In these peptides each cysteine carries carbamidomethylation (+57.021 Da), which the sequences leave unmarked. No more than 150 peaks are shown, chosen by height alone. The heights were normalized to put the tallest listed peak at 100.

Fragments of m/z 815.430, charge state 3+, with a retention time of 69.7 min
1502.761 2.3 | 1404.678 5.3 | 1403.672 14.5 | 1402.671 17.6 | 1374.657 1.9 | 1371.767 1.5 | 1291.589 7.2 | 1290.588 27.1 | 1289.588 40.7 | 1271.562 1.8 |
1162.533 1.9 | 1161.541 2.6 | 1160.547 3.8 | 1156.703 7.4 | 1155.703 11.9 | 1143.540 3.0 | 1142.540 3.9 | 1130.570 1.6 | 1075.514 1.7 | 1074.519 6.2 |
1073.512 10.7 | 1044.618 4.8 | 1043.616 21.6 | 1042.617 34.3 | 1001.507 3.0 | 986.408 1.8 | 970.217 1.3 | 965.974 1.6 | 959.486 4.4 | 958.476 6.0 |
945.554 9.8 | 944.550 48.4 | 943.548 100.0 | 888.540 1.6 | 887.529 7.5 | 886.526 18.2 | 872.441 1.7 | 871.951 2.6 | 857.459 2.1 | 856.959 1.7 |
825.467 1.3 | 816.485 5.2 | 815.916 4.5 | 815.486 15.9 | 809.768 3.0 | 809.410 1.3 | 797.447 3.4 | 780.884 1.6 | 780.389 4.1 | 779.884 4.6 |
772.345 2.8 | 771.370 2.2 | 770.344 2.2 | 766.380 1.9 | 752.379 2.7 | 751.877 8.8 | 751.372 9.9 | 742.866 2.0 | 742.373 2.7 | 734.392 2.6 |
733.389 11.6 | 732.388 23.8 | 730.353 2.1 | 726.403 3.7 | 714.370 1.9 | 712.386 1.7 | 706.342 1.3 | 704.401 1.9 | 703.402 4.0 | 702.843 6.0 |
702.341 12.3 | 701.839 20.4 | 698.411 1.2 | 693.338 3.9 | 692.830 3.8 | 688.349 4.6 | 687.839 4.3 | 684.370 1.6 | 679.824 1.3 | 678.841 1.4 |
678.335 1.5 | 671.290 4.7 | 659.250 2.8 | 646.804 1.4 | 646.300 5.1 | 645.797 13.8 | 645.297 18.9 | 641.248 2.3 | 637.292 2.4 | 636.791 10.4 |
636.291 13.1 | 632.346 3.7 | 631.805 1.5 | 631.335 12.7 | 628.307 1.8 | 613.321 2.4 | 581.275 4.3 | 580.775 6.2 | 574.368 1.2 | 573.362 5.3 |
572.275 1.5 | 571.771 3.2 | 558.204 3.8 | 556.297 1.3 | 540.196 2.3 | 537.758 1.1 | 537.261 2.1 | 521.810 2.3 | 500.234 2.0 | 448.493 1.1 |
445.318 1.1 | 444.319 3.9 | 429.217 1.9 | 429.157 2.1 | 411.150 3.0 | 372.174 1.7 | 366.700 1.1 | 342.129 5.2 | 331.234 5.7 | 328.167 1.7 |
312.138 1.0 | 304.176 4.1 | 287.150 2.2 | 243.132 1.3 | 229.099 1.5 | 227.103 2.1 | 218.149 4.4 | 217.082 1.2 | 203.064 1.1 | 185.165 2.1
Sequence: FRPMVTPEDSELVGAIEELLAK
Confidence: firm
Backbone bonds with an ion: 15 of 21 | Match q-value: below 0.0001 | Protein match: Glutathione peroxidase (gpx1, A0A0D8FS71) | Neutral mass: 2443.268 Da | Residues whose order the peaks leave open: F1-R2, P3-V5, P7-E8, A15-I16, A21-K22
Ion assignments:
* 218.149 = y2
* 331.234 = y3
* 444.319 = y4
* 573.362 = y5
* 886.526 = y8
* 943.548 = y9
* 1042.617 = y10
* 521.810 = y10++
* 1155.703 = y11
* 1371.767 = y13
* 856.959 = y16++
* 304.176 = b2
* 631.335 = b5
* 732.388 = b6
* 366.700 = b6++
* 958.476 = b8
* 1073.512 = b9
* 537.261 = b9++
* 1160.547 = b10
* 580.775 = b10++
* 1289.588 = b11
* 645.297 = b11++
* 1402.671 = b12
* 701.839 = b12++
* 751.372 = b13++
* 779.884 = b14++
* 871.951 = b16++
* 287.150 = b2-NH3
* 714.370 = b6-H2O
* 1142.540 = b10-H2O
* 571.771 = b10-H2O++
* 1271.562 = b11-H2O
* 636.291 = b11-H2O++
* 692.830 = b12-H2O++
* 742.373 = b13-H2O++
* 742.866 = b13-NH3++
* 771.370 = b14-NH3++
* 217.082 = internal-SE
* 227.103 = internal-PE
* 229.099 = internal-PM
* 243.132 = internal-EL
* 328.167 = internal-PMV
* 342.129 = internal-PED
* 429.217 = internal-PMVT
* 558.204 = internal-PEDSE
* 671.290 = internal-PEDSEL
* 445.318 = y4 isotope
* 537.758 = b9++ isotope
* 572.275 = b10-H2O++ isotope
* 574.368 = y5 isotope
* 581.275 = b10++ isotope
* 636.791 = b11-H2O++ isotope
* 637.292 = b11-H2O++ 2nd isotope
* 645.797 = b11++ isotope
* 646.300 = b11++ 2nd isotope
* 646.804 = b11++ 3rd isotope
* 693.338 = b12-H2O++ isotope
* 702.341 = b12++ isotope
* 702.843 = b12++ 2nd isotope
* 733.389 = b6 isotope
* 734.392 = b6 2nd isotope
* 751.877 = b13++ isotope
* 752.379 = b13++ 2nd isotope
* 780.389 = b14++ isotope
* 780.884 = b14++ 2nd isotope
* 857.459 = y16++ isotope
* 887.529 = y8 isotope
* 888.540 = y8 2nd isotope
* 944.550 = y9 isotope
* 945.554 = y9 2nd isotope
* 959.486 = b8 isotope
* 1043.616 = y10 isotope
* 1044.618 = y10 2nd isotope
* 1074.519 = b9 isotope
* 1075.514 = b9 2nd isotope
* 1143.540 = b10-H2O isotope
* 1156.703 = y11 isotope
* 1161.541 = b10 isotope
* 1290.588 = b11 isotope
* 1291.589 = b11 2nd isotope
* 1403.672 = b12 isotope
* 1404.678 = b12 2nd isotope

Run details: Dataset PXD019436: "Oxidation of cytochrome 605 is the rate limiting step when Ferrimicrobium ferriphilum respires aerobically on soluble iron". The sample material stems from Ferrimicrobium acidiphilum DSM 19497. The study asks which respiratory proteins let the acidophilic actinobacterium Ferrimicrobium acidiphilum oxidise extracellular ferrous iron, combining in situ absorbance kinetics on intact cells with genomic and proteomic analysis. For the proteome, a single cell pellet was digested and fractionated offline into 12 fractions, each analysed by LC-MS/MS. Proteins were cut into peptides with trypsin. How were the spectra acquired? On Orbitrap Fusion, using HCD.